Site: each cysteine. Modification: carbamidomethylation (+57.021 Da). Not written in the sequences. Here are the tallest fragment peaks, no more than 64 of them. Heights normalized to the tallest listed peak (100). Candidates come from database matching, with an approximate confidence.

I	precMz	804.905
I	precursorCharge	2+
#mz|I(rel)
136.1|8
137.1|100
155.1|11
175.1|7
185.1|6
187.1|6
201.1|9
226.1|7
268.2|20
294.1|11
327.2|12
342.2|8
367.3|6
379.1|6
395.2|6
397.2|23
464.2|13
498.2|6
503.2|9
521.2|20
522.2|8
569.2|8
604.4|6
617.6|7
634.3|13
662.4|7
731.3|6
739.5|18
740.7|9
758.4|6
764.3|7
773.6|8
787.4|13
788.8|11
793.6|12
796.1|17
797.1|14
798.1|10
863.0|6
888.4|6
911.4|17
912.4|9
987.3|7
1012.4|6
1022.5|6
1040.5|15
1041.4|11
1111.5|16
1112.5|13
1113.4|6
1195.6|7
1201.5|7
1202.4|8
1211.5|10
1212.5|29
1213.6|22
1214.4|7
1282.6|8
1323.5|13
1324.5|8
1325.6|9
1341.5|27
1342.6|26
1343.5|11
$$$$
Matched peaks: {"y1-H2O": 137.1, "y11": 1212.5, "y12": 1341.5, "y12 isotope": 1342.6, "b3": 397.2, "y11 isotope": 1213.6, "b2": 268.2, "y5": 521.2, "y13++": 739.5, "p-H2O++": 796.1, "y8": 911.4, "y10": 1111.5, "y9": 1040.5, "y4": 464.2, "y10 isotope": 1112.5, "y6": 634.3, "y12-H2O": 1323.5, "y3": 327.2, "y1": 155.1, "y9 isotope": 1041.4, "y8 isotope": 912.4, "y5-H2O": 503.2, "b5": 569.2, "imm Y": 136.1, "y5 isotope": 522.2, "b11": 1282.6, "y11-NH3": 1195.6, "y2": 226.1, "y12-H2O++": 662.4, "b4": 498.2, "b3-H2O": 379.1, "y9-H2O": 1022.5}
Matches:
1) MK(+8)ETAENYLGHTAK(+8), 0.99
PTMs: a heavy SILAC label on K2 and a heavy SILAC label on K14
Molecular formula: C56[13C]12H109N15[15N]4O23S
Calculated monoisotopic mass: 1607.7948 Da
Share of listed intensity explained: 67%
Protein: Stress-70 protein, mitochondrial (HSPA9, P38646)
Species: Homo sapiens

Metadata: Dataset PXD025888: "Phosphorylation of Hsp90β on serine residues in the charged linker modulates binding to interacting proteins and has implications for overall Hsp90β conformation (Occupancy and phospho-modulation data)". Organism(s): Homo sapiens. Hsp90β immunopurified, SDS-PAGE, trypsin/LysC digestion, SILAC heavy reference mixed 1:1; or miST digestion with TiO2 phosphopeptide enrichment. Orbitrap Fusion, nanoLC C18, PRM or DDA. These spectra were measured on Orbitrap Fusion. Fragments were measured at unit resolution, so match them within 0.5 m/z.